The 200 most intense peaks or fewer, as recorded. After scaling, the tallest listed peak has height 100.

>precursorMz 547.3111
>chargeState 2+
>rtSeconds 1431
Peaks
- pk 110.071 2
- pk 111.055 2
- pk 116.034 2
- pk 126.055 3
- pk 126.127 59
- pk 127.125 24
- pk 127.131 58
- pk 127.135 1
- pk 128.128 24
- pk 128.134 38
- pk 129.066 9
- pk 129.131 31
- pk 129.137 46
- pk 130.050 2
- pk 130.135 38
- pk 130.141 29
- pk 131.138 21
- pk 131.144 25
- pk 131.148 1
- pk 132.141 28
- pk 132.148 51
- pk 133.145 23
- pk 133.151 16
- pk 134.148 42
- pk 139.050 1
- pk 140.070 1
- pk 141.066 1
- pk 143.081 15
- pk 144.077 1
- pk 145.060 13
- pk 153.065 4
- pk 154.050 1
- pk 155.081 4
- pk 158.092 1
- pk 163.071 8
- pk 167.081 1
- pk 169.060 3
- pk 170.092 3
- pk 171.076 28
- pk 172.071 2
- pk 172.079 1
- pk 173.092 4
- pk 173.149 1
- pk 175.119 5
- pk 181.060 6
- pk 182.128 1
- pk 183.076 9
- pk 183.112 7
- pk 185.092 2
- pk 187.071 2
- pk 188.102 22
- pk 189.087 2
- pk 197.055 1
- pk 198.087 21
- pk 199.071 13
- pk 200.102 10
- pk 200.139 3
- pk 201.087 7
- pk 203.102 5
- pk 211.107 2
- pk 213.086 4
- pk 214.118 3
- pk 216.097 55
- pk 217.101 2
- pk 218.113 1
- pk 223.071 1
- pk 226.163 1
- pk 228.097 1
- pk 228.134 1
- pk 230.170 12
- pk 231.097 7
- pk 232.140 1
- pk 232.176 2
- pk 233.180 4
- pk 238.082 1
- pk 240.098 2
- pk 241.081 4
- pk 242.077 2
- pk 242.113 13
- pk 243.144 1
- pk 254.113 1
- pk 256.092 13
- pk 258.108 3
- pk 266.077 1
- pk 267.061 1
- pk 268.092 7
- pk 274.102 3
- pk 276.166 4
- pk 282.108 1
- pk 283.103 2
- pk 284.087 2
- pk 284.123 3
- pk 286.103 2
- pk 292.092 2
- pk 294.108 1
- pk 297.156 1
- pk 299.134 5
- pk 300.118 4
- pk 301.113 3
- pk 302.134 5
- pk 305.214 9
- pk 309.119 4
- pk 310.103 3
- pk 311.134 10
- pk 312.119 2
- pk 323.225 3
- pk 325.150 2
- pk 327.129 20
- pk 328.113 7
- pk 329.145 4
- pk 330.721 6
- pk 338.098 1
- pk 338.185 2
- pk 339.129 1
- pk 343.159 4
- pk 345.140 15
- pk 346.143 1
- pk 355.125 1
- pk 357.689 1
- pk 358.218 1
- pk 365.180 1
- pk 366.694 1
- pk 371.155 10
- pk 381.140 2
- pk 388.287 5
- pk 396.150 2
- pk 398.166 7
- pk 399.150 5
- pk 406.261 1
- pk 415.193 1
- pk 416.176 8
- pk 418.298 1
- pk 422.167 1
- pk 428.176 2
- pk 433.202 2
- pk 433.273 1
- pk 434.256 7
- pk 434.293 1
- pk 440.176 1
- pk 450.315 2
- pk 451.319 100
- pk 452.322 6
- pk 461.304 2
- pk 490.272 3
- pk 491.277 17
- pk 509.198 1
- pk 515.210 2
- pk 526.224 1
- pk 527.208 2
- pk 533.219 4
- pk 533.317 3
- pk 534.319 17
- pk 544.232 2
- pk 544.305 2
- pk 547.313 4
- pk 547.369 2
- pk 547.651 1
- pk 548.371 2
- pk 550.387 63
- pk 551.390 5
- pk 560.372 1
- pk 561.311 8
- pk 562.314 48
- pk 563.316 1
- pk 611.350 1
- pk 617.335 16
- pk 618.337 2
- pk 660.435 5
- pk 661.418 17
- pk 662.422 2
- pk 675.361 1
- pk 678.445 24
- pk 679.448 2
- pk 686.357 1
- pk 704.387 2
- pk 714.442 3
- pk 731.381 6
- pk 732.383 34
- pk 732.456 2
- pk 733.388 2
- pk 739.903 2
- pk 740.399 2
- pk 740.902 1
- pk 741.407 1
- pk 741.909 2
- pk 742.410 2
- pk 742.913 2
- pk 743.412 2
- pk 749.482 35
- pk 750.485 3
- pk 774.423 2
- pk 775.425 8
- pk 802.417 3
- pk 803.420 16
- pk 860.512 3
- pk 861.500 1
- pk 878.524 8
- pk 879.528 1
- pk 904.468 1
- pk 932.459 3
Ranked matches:
- NTEAQVK(tmtpro) [near certain, 98%]
Molecular formula: C40[13C]7H81N11[15N]2O16 | Monoisotopic mass: 1092.6100 Da | Mass error: -2.1 ppm | Explained intensity: 67% | Bonds covered: 5 of 6 | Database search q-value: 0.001 | Order taken from the database: N1-T2
Peak assignments:
m/z 451.319: y1+
m/z 550.387: y2+
m/z 126.127: tag reporter
m/z 127.131: tag reporter
m/z 216.097: b2+
m/z 132.148: tag reporter
m/z 129.137: tag reporter
m/z 134.148: tag reporter
m/z 128.134: tag reporter
m/z 130.135: tag reporter
m/z 749.482: y4+
m/z 129.131: tag reporter
m/z 130.141: tag reporter
m/z 132.141: tag reporter
m/z 131.144: tag reporter
m/z 678.445: y3+
m/z 127.125: tag reporter
m/z 128.128: tag reporter
m/z 133.145: tag reporter
m/z 188.102: a2+
m/z 198.087: b2-H2O+
m/z 131.138: tag reporter
m/z 327.129: b3-H2O+
m/z 661.418: y3-NH3+
m/z 133.151: tag reporter
m/z 345.140: b3+
m/z 199.071: b2-NH3+
m/z 311.134: internal EAQ-H2O
m/z 200.102: internal AQ
m/z 305.214: cleaved tag
m/z 183.076: internal EA-H2O
m/z 878.524: y5+
m/z 416.176: b4+
m/z 398.166: b4-H2O+
m/z 231.097: internal TE
m/z 201.087: internal EA
m/z 328.113: b3-NH3+
m/z 452.322: y1+ M+1
m/z 660.435: y3-H2O+
m/z 302.134: internal TEA
m/z 399.150: b4-NH3+
m/z 551.390: y2+ M+1
m/z 203.102: internal TE-CO
m/z 173.092: internal EA-CO
m/z 329.145: internal EAQ
m/z 213.086: internal TE-H2O
m/z 547.313: p++
m/z 860.512: y5-H2O+
m/z 284.123: internal TEA-H2O
m/z 750.485: y4+ M+1
m/z 200.139: internal QV-CO
m/z 679.448: y3+ M+1
m/z 732.456: y4-NH3+
m/z 662.422: y3-NH3+ M+1
m/z 217.101: b2+ M+1
m/z 527.208: b5-NH3+
m/z 544.232: b5+
m/z 228.134: internal QV
m/z 526.224: b5-H2O+
m/z 879.528: y5+ M+1
m/z 346.143: b3+ M+1
m/z 434.293: y1-NH3+
m/z 127.135: tag reporter
m/z 861.500: y5-NH3+
m/z 131.148: tag reporter

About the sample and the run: The specimen is from Homo sapiens. Protease used: trypsin. The instrument was Orbitrap Exploris 480, and the fragmentation method was HCD.